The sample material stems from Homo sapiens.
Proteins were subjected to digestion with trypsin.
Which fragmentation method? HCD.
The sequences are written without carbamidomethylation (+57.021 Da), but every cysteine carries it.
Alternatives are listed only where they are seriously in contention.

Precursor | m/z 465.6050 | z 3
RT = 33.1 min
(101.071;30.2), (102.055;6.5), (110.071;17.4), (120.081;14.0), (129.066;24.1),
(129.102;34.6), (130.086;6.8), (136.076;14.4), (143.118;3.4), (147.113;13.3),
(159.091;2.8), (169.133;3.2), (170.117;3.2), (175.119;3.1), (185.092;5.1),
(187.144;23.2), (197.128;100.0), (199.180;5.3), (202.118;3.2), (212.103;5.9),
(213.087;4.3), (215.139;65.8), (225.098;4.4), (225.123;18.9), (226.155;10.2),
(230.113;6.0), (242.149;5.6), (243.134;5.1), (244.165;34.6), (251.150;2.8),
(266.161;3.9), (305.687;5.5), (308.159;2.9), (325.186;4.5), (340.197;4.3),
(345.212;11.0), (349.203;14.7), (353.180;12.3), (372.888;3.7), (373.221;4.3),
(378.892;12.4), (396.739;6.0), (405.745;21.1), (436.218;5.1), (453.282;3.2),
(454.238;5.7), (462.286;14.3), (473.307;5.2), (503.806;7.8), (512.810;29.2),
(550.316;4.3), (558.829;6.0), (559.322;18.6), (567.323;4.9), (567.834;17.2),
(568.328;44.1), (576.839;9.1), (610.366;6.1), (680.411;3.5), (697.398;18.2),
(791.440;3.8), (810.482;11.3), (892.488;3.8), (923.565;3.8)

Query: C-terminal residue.
Residue: lysine (K).

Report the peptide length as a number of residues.
12 residues.

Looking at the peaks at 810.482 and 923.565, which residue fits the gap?
For a gap of 113.083, the match is leucine or isoleucine (L/I), with residue mass 113.084.

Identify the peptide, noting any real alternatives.
EIQTLLSHKTPK - 99%

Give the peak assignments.
101.071 immonium Q, 102.055 a1, 110.071 immonium H, 129.102 y1-H2O, 130.086 y1-NH3, 147.113 y1, 202.118 internal QT-CO, 212.103 internal QT-H2O, 215.139 a2, 225.098 internal SH, 225.123 b2-H2O, 226.155 y2-H2O, 230.113 internal QT, 242.149 internal IQ, 243.134 b2, 244.165 y2, 266.161 internal HK, 305.687 y5^2, 340.197 y6-H2O^2, 345.212 y3, 349.203 y6^2, 353.180 b3-H2O, 396.739 y7-H2O^2, 405.745 y7^2, 453.282 y8-H2O^2, 454.238 internal SHKT, 462.286 y8^2, 473.307 y4, 503.806 y9-H2O^2, 512.810 y9^2, 567.834 y10-H2O^2, 568.328 y10-NH3^2, 576.839 y10^2, 610.366 y5, 697.398 y6, 810.482 y7, 923.565 y8